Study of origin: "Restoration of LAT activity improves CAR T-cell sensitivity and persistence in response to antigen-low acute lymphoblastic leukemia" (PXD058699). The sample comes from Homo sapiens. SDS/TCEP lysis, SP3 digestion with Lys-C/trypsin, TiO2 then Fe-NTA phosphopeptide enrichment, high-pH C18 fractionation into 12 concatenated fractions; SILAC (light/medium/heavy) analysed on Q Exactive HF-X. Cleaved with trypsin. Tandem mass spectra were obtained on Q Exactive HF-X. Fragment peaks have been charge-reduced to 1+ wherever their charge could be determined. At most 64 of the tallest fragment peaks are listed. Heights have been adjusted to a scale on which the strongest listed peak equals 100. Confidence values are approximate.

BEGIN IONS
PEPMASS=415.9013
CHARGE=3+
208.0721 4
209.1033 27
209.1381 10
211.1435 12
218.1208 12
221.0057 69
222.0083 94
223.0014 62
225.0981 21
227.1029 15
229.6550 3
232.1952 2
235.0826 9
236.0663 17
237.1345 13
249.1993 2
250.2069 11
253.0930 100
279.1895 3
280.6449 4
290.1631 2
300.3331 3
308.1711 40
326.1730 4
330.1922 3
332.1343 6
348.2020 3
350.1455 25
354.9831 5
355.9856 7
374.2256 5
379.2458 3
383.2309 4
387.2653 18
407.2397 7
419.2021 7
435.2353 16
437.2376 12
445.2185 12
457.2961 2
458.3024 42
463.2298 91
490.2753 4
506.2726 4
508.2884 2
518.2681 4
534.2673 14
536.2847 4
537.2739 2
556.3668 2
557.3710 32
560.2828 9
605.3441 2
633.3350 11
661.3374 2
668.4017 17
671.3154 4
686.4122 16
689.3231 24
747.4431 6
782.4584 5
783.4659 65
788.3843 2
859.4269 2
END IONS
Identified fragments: y2 250.2069, y3 387.2653, y4 458.3024, y4++ 229.6550, y5 557.3710, y5++ 279.1895, y6 686.4122, y7 783.4659, b2 253.0930, b3 350.1455, b4 463.2298, b5 560.2828, b5++ 280.6449, b6 689.3231, b8 859.4269, y2-H2O 232.1952, y6-H2O 668.4017, y7-H2O++ 383.2309, b2-H2O 235.0826, b3-H2O 332.1343, b4-H2O 445.2185, b6-H2O 671.3154, a2 225.0981, a4 435.2353, internal-AH 209.1033, internal-HV-CO 209.1381, internal-PL 211.1435, internal-PE 227.1029, internal-HV 237.1345, internal-VAH 308.1711, internal-PEV 326.1730, internal-HPL 348.2020, internal-VAHV 407.2397, internal-PLPE 437.2376, internal-PEVAH 534.2673, internal-PEVAHV 633.3350
Interpretation: DHPLPEVAHVK(+4), 99%
PTMs: a SILAC label on K11
Elemental formula: C56H84[2H]4N16O16
Precursor error: +0.4 ppm
Share of listed intensity explained: 68%
Bonds covered: 8 of 10
From protein: Cytochrome c oxidase subunit 4 isoform 1, mitochondrial (COX4I1, P13073)
Position in protein: 43-53
Protein's organism: Homo sapiens
Observed mass: 1244.682 Da
Residues the ladder does not order: D1-H2, V10-K11